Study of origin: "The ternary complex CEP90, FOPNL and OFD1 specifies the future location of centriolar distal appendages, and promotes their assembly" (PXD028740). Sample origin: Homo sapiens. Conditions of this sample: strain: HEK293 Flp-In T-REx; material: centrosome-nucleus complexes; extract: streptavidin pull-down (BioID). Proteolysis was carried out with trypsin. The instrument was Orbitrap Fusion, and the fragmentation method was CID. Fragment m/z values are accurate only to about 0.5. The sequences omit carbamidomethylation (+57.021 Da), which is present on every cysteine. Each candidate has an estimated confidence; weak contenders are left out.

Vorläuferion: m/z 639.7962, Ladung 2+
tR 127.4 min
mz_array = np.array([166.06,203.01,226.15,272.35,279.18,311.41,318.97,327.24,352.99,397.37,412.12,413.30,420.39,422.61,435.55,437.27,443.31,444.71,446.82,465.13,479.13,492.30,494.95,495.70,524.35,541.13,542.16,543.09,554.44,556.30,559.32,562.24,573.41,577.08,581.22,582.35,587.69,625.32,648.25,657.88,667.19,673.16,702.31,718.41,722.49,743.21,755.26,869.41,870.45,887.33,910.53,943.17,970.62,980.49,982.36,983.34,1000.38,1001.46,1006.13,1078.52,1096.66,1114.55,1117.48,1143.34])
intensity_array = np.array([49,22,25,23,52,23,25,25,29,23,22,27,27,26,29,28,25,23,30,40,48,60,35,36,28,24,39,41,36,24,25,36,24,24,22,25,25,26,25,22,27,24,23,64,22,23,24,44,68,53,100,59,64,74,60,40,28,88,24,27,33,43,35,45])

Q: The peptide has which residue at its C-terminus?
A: F = phenylalanine.

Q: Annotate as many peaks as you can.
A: 166.06 is y1 +F; 279.18 is y2 +L; 718.41 is y6; 203.01 is b2 +DS; 887.33 is b8; 1000.38 is b9 +L; 982.36 is b9-H2O; 983.34 is b9-H2O iso1

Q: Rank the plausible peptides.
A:
- DSEDNPQTLLF | 99%

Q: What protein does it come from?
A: ATP-dependent RNA helicase DDX50 (DDX50, Q9BQ39), residues 315 to 325; it is shared, with other genes numbering 1.

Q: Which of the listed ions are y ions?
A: y1, y2 and y6.

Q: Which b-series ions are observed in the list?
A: b2, b8 and b9.

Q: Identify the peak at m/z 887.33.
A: m/z 887.33, ion b8, the first 8 residues (DSEDNPQT), charge 1+.